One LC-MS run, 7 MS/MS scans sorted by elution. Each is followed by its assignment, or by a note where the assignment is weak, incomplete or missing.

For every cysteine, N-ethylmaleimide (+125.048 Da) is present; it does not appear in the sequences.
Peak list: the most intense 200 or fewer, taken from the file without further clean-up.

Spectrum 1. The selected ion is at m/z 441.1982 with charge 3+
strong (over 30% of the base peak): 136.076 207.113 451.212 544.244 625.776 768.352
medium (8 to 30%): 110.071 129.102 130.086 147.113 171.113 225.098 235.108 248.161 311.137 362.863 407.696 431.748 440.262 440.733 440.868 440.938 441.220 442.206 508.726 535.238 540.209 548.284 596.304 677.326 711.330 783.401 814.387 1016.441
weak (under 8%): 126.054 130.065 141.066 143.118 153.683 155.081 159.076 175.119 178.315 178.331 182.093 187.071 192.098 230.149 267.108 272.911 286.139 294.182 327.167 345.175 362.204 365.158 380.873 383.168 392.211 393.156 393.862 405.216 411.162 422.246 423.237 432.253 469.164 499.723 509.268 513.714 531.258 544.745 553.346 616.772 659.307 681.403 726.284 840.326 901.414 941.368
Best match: AYADSHEWNTK - 99%
Molecular formula: C58H80N16O20
Error: -0.5 ppm
Stretches of unproven order: none
Ion assignments: 147.113 y1, 248.161 y2, 362.204 y3, 548.284 y4, 677.326 y5, 814.387 y6, 407.696 y6²⁺, 901.414 y7, 451.212 y7²⁺, 1016.441 y8, 508.726 y8²⁺, 544.244 y9²⁺, 625.776 y10²⁺, 235.108 b2, 129.102 y1-H2O, 130.086 y1-NH3, 230.149 y2-H2O, 345.175 y3-NH3, 531.258 y4-NH3, 499.723 y8-H2O²⁺, 535.238 y9-H2O²⁺, 616.772 y10-H2O²⁺, 207.113 a2, 159.076 int(AD-CO), 187.071 int(AD), 225.098 int(SH), 267.108 int(HE), 411.162 int(ADSH), 469.164 int(DSHE), 110.071 Imm-H, 136.076 Imm-Y, 544.745 y9²⁺ isotope

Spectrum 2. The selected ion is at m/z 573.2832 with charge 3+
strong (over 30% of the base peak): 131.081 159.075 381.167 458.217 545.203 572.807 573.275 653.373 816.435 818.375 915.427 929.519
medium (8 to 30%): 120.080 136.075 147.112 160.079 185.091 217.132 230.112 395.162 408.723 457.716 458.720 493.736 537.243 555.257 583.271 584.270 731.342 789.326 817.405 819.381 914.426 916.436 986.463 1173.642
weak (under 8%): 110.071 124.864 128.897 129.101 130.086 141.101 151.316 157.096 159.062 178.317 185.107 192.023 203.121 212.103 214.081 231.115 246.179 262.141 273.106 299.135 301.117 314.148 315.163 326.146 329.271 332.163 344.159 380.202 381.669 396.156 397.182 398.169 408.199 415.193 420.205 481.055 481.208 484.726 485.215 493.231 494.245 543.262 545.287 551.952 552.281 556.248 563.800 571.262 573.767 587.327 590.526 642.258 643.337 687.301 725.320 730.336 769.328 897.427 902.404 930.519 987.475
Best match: PNGEM[+15.9949]PFLYGNHVVK - 99%
Molecular formula: C78H116N20O22S
Error: -0.9 ppm
Stretches of unproven order: P1-N2, G3-E4, G10-H12
Ion assignments: 147.112 y1, 246.179 y2, 653.373 y6, 816.435 y7, 408.723 y7²⁺, 929.519 y8, 1173.642 y10, 587.327 y10²⁺, 212.103 b2, 398.169 b4, 545.203 b5, 642.258 b6, 789.326 b7, 902.404 b8, 687.301 b12²⁺, 129.101 y1-H2O, 130.086 y1-NH3, 551.952 precursor-CH4SO³⁺, 301.117 int(NGE), 408.199 int(GNHV), 110.071 Imm-H, 120.080 Imm-F, 136.075 Imm-Y, 930.519 y8 isotope

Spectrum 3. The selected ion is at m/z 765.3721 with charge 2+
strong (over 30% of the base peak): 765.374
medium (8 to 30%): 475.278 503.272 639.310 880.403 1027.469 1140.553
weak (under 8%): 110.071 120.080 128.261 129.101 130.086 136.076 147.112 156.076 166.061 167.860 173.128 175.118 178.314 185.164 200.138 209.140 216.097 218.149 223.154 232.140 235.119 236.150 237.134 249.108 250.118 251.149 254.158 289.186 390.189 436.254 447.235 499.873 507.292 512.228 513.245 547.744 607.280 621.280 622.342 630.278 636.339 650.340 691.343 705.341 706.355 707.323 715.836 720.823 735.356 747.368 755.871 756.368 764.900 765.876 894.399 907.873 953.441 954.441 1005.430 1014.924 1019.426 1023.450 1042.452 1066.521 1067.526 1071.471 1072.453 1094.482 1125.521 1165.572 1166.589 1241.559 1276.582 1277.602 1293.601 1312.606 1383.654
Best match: VHH[+15.9949]LFDEEAFAAK - 55%; else VH[+15.9949]HLFDEEAFAAK - 20%
Ion assignments for the leading candidate: 147.112 y1, 218.149 y2, 289.186 y3, 436.254 y4, 507.292 y5, 636.339 y6, 880.403 y8, 1027.469 y9, 1140.553 y10, 1293.601 y11, 715.836 y12²⁺, 237.134 b2, 390.189 b3, 503.272 b4, 650.340 b5, 894.399 b7, 1023.450 b8, 512.228 b8²⁺, 1094.482 b9, 547.744 b9²⁺, 1241.559 b10, 621.280 b10²⁺, 129.101 y1-H2O, 130.086 y1-NH3, 200.138 y2-H2O, 1276.582 y11-NH3, 707.323 y12-NH3²⁺, 1005.430 b8-H2O, 209.140 a2, 475.278 a4, 622.342 a5, 756.368 precursor-H2O²⁺, 765.374 precursor²⁺, 110.071 Imm-H, 120.080 Imm-F, 765.876 precursor²⁺ isotope

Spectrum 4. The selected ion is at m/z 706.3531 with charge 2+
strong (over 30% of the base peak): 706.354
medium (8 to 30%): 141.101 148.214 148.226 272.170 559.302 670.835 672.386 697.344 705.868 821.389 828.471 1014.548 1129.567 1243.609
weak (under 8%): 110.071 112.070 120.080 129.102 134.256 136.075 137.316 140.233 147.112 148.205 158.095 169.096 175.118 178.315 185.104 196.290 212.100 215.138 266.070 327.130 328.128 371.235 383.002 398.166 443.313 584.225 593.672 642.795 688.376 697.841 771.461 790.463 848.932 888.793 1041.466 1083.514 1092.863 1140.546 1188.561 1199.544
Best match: APNN[+0.9840]GEGVLGMVPR - 99%
Molecular formula: C59H98N18O20S
Error: -0.6 ppm
Stretches of unproven order: G5-E6, G10-M11
Ion assignments: 175.118 y1, 272.170 y2, 371.235 y3, 559.302 y5, 672.386 y6, 771.461 y7, 828.471 y8, 1014.548 y10, 1129.567 y11, 1243.609 y12, 670.835 y13²⁺, 169.096 b2, 398.166 b4, 584.225 b6, 1041.466 b11, 1140.546 b12, 158.095 y1-NH3, 141.101 a2, 697.344 precursor-H2O²⁺, 706.354 precursor²⁺, 327.130 int(PNN[+0.9840]), 697.841 precursor-H2O²⁺ isotope

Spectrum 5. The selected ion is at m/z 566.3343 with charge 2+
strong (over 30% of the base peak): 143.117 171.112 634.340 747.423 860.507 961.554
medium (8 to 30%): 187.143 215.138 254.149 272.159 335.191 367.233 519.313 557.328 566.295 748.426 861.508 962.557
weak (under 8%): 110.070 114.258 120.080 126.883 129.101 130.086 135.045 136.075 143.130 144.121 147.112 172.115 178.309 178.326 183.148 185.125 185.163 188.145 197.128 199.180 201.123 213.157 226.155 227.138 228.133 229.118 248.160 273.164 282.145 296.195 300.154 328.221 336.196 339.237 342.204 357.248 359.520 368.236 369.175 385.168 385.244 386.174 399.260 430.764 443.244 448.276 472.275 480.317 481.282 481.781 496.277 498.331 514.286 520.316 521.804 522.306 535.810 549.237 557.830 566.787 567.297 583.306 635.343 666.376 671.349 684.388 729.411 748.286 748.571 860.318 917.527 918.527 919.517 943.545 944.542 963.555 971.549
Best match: AVTLLDALSTK - 99%
Molecular formula: C50H90N12O17
Error: -0.6 ppm
Stretches of unproven order: A1-V2
Ion assignments: 147.112 y1, 248.160 y2, 335.191 y3, 448.276 y4, 519.313 y5, 634.340 y6, 747.423 y7, 860.507 y8, 961.554 y9, 481.282 y9²⁺, 171.112 b2, 272.159 b3, 385.244 b4, 498.331 b5, 684.388 b7, 129.101 y1-H2O, 130.086 y1-NH3, 729.411 y7-H2O, 943.545 y9-H2O, 472.275 y9-H2O²⁺, 521.804 y10-H2O²⁺, 254.149 b3-H2O, 367.233 b4-H2O, 480.317 b5-H2O, 666.376 b7-H2O, 143.117 a2, 357.248 a4, 557.328 precursor-H2O²⁺, 187.143 int(TL-CO), 197.128 int(TL-H2O), 201.123 int(VT), 215.138 int(TL), 229.118 int(LD), 300.154 int(LDA), 328.221 int(TLL), 342.204 int(LLD), 144.121 a2 isotope, 172.115 b2 isotope, 188.145 int(TL-CO) isotope, 273.164 b3 isotope, 336.196 y3 isotope, 368.236 b4-H2O isotope, 481.781 y9²⁺ isotope, 520.316 y5 isotope, 522.306 y10-H2O²⁺ isotope, 557.830 precursor-H2O²⁺ isotope, 635.343 y6 isotope, 748.426 y7 isotope, 861.508 y8 isotope, 944.542 y9-H2O isotope, 962.557 y9 isotope, 963.555 y9 2nd isotope

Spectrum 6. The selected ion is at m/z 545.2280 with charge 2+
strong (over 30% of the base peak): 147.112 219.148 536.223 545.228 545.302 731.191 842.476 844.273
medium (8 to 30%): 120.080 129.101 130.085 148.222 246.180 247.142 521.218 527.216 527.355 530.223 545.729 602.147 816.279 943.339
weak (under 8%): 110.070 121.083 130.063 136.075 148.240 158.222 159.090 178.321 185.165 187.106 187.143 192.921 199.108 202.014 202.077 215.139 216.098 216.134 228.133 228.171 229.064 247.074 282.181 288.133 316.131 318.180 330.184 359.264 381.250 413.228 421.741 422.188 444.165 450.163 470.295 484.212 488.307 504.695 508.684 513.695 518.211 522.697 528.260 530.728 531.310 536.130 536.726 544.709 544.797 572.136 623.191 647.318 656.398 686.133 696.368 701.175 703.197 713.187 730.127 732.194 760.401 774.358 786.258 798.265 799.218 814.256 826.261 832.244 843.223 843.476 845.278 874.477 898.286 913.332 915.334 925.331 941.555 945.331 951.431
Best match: CSFDELVK with an aluminium ion in place of three protons (+23.958 Da); the site is not settled - 90%
Ion assignments: 147.112 y1, 246.180 y2, 359.264 y3, 488.307 y4, 774.358 y6, 602.147 b4, 731.191 b5, 844.273 b6, 943.339 b7, 129.101 y1-H2O, 130.085 y1-NH3, 228.171 y2-H2O, 470.295 y4-H2O, 713.187 b5-H2O, 826.261 b6-H2O, 925.331 b7-H2O, 703.197 a5, 816.279 a6, 536.223 precursor-H2O²⁺, 545.228 precursor²⁺, 120.080 Imm-F, 121.083 Imm-F isotope, 536.726 precursor-H2O²⁺ isotope, 545.729 precursor²⁺ isotope, 732.194 b5 isotope, 845.278 b6 isotope

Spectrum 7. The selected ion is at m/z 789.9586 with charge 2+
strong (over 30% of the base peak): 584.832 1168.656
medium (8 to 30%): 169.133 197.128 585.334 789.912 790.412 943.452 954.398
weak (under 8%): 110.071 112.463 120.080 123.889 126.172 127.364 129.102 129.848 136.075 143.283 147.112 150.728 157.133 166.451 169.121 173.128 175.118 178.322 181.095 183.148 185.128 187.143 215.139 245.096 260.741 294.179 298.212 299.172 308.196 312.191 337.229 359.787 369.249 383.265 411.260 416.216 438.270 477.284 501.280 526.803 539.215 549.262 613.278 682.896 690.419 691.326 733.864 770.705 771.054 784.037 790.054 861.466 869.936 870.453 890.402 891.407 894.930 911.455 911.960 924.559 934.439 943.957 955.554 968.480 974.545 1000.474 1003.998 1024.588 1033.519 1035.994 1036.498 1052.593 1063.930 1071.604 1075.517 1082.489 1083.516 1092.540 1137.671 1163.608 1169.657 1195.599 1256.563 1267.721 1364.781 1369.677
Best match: TLPVPPLPSVVASSSK - 90%
Molecular formula: C72H123N17O22
Error: -0.1 ppm
Stretches of unproven order: T1-L2, P8-S15
Ion assignments: 147.112 y1, 861.466 y9, 974.545 y10, 1071.604 y11, 1168.656 y12, 584.832 y12²⁺, 1267.721 y13, 1364.781 y14, 682.896 y14²⁺, 215.139 b2, 312.191 b3, 411.260 b4, 129.102 y1-H2O, 197.128 b2-H2O, 294.179 b3-H2O, 187.143 a2, 383.265 a4, 308.196 int(PPL), 585.334 y12²⁺ isotope, 1169.657 y12 isotope

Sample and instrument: Species in the dataset: Yarrowia lipolytica and Rhodotorula toruloides. Experimental condition: strain: IFO0880; material: cells; method: label-free data-dependent acquisition, Orbitrap Fusion Lumos. Digestion enzyme: trypsin. Peptides were fragmented with HCD.